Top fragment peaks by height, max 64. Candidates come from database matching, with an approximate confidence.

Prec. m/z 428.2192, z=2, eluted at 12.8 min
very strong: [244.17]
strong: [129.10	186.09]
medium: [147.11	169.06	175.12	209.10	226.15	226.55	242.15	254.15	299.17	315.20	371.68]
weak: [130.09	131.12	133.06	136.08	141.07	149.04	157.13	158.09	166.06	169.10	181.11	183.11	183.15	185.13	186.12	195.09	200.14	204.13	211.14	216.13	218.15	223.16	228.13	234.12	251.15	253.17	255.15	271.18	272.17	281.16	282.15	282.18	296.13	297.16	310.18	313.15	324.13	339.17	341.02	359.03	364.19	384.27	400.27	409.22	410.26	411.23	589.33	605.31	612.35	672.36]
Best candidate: no peptide assigned

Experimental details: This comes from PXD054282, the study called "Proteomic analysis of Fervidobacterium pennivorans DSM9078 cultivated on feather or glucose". The sample originates from Fervidobacterium pennivorans DSM 9078. The sample: strain: DSM 9078; genome: CP003260. The proteins had been digested by trypsin. Acquisition was done on Orbitrap Exploris 480.